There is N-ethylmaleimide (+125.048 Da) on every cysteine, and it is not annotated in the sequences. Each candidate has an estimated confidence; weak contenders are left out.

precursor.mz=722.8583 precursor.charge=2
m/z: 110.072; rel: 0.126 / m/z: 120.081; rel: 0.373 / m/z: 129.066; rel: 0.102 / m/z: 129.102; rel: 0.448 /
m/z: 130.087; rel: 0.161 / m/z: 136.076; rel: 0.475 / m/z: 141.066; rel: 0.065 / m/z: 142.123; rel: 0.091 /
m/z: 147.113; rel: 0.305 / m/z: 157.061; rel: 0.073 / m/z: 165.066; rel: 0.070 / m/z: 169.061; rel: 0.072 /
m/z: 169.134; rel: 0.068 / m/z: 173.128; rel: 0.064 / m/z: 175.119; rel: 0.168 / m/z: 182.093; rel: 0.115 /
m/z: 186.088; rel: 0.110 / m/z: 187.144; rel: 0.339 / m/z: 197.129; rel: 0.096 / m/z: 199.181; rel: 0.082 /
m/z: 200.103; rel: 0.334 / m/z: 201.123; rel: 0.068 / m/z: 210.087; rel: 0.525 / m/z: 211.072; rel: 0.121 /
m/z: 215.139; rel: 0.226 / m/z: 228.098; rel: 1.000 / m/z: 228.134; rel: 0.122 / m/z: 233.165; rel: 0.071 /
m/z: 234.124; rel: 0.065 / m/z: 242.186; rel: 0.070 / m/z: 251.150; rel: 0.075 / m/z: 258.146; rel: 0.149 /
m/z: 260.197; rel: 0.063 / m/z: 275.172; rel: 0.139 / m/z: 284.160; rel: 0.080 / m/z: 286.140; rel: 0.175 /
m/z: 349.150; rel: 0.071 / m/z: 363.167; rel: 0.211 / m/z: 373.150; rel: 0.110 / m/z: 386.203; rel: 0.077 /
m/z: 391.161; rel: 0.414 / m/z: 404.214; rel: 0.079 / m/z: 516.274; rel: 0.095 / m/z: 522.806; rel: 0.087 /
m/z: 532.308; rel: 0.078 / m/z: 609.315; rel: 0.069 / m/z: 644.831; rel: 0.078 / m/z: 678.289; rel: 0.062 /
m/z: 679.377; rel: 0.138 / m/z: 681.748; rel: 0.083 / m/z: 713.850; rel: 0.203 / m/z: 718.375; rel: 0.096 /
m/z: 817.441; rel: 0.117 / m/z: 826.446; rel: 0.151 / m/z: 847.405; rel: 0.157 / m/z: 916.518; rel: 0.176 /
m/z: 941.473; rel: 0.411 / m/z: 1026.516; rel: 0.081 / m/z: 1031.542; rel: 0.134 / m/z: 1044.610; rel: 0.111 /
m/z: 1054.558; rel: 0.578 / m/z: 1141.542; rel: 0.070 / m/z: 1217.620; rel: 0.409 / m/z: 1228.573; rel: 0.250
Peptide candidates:
* [Acetyl]-NAYLDFFKEQK | 85%
Modified residues: acetylation on the N-terminus
Chemical formula: C68H97N15O20
Precursor error: -1.0 ppm
Share of listed intensity explained: 64%
Bond coverage: 10 of 10
Protein match: Alanine--tRNA ligase, cytoplasmic (AlaRS, Q9VLM8)
Position in protein: 11-21
Peak assignments:
120.081: Imm-F
129.066: a1
129.102: y1-H2O
130.087: y1-NH3
136.076: Imm-Y
147.113: y1
157.061: b1
200.103: a2
210.087: b2-H2O
211.072: b2-NH3
228.098: b2
258.146: y2-NH3
275.172: y2
363.167: a3
373.150: b3-H2O
386.203: y3-H2O
391.161: b3
404.214: y3
532.308: y4
609.315: y9++
644.831: y10++
679.377: y5
713.850: prec-H2O++
826.446: y6
941.473: y7
1054.558: y8
1217.620: y9

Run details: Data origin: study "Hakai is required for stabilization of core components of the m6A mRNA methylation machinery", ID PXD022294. Sampled organism(s): Drosophila melanogaster. The study asks how the E3 ubiquitin ligase Hakai contributes to the m6A mRNA methyltransferase complex in Drosophila S2R+ cells. Proteome analyses compared Hakai-depleted cells with lacZ dsRNA control cells using SILAC forward and reverse label swaps, and label-free proteomes were acquired for control knockdowns. Conditions of this sample: strain: S2R+; material: cells; genotype: control knockdown (lacZ dsRNA). The digest was prepared with trypsin. MS/MS on Q Exactive Plus, fragmentation by HCD.